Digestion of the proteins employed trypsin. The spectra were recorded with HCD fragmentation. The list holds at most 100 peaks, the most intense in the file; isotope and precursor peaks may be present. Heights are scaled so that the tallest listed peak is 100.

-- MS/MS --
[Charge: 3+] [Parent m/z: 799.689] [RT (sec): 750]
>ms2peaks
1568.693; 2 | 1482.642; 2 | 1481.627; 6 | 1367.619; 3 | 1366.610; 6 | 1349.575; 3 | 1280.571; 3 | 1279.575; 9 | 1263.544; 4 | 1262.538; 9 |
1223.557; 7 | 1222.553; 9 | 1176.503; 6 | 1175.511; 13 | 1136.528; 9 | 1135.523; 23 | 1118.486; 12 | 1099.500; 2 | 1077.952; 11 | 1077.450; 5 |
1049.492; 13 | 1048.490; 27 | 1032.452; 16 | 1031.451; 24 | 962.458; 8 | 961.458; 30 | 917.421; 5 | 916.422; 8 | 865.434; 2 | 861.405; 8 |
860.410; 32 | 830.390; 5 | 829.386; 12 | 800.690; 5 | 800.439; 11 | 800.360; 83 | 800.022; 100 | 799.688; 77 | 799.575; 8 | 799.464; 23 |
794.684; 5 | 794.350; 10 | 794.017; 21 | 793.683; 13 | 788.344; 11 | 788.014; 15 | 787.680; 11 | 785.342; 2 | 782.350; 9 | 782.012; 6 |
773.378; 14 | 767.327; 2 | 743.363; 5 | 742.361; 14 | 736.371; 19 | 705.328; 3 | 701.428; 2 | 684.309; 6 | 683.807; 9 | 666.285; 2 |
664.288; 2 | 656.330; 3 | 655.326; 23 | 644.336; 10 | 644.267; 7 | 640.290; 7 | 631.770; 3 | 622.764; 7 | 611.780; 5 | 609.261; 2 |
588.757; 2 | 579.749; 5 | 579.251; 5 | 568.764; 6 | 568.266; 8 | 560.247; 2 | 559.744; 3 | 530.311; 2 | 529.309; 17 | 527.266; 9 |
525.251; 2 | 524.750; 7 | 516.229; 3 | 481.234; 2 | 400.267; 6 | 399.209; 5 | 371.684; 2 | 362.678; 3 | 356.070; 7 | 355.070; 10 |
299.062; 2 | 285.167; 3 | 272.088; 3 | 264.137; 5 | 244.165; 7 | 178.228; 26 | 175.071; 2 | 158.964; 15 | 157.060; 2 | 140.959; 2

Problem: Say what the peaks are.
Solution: 244.165 y2 +PK, 400.267 y3 +R, 529.309 y4 +E, 644.336 y5 +D, 773.378 y6 +E, 860.410 y7 +S, 961.458 y8 +T, 481.234 y8^2+, 1048.490 y9 +S, 524.750 y9^2+, 1135.523 y10 +S, 568.266 y10^2+, 1222.553 y11 +S, 611.780 y11^2+, 1279.575 y12 +G, 640.290 y12^2+, 1366.610 y13 +S, 683.807 y13^2+, 1481.627 y14 +D, 285.167 b2 +RQ, 399.209 b3 +N, 527.266 b4 +Q, 264.137 b4^2+, 655.326 b5 +Q, 742.361 b6 +S, 371.684 b6^2+, 829.386 b7 +S, 916.422 b8 +S, 1031.451 b9 +D, 516.229 b9^2+, 1118.486 b10 +S, 559.744 b10^2+, 1175.511 b11 +G, 1262.538 b12 +S, 631.770 b12^2+, 1349.575 b13 +S, 1077.450 b20^2+, 362.678 b6-18^2+, 579.251 b11-18^2+, 622.764 b12-18^2+, 666.285 b13-18^2+, 793.683 parent-18^3+, 794.017 parent-17^3+, 799.688 parent^3+, 157.060 int SS-18, 175.071 int SS, 525.251 y9^2+ isotope, 530.311 y4 isotope, 560.247 b10^2+ isotope, 568.764 y10^2+ isotope, 579.749 b11-18^2+ isotope, 656.330 b5 isotope, 684.309 y13^2+ isotope, 743.363 b6 isotope, 794.350 parent-17^3+ isotope, 794.684 parent-17^3+ 2nd isotope, 800.022 parent^3+ isotope, 800.360 parent^3+ 2nd isotope, 800.690 parent^3+ 3rd isotope, 830.390 b7 isotope, 861.405 y7 isotope, 917.421 b8 isotope, 962.458 y8 isotope, 1032.452 b9 isotope, 1049.492 y9 isotope, 1077.952 b20^2+ isotope, 1136.528 y10 isotope, 1223.557 y11 isotope, 1263.544 b12 isotope, 1280.571 y12 isotope, 1367.619 y13 isotope, 1482.642 y14 isotope

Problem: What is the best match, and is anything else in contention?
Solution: RQNQQSSSDSGSSSTSEDERPK
Match confidence: near certain

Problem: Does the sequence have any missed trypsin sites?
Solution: 1: after R1.

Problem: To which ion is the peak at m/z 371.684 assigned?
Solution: It is b6^2+ at m/z 371.684: the first 6 residues (RQNQQS), charge 2+.

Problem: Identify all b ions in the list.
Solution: b2, b3, b4, b5, b6, b7, b8, b9, b10, b11, b12, b13 and b20.

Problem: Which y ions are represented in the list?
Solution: y2, y3, y4, y5, y6, y7, y8, y9, y10, y11, y12, y13 and y14.